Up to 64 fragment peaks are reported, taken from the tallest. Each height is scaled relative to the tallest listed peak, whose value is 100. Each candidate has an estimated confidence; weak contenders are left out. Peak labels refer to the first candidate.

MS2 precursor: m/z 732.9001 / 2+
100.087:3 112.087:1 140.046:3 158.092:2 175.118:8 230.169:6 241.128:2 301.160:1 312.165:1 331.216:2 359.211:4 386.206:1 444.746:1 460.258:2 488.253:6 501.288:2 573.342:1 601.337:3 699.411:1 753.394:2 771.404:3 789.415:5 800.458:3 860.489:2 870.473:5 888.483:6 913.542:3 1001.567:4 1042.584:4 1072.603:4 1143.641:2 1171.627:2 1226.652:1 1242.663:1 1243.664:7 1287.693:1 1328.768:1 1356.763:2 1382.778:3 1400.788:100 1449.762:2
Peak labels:
m/z 175.118: y1 +R
m/z 359.211: b1 +(+229.16)-E
m/z 488.253: b2 +E
m/z 601.337: b3 +I
m/z 789.415: b5 +TS
m/z 888.483: b6 +V
m/z 1001.567: b7 +L
m/z 1072.603: b8 +A
m/z 1143.641: b9 +A
m/z 158.092: y1-NH3
m/z 699.411: y7-CH4SO
m/z 800.458: y8-CH4SO
m/z 913.542: y9-CH4SO
m/z 1042.584: y10-CH4SO
m/z 771.404: b5-H2O
m/z 870.473: b6-H2O
m/z 331.216: a1
m/z 460.258: a2
m/z 573.342: a3
m/z 860.489: a6
m/z 112.087: immonium R-NH3
m/z 230.169: intact tag
Ranked matches:
* (+229.16)-EEITSVLAAM(+15.99)R - secure, 99%
Mods: a TMT 6/10/11-plex tag on the N-terminus and oxidation on M10; Monoisotopic mass: 1463.7857 Da; Error: -0.0 ppm; Share of listed intensity explained: 36%; Backbone bonds with an ion: 9 of 10; Source protein: 60S ribosomal protein L36 (NEMVEDRAFT_v1g191823, A7SNU0); Neutral mass: 1463.786 Da

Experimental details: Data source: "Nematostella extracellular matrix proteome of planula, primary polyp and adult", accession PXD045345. The sample was sourced from Nematostella vectensis. The sample: material: decellularized mesoglea (extracellular matrix). Protease: trypsin. Measured on Q Exactive.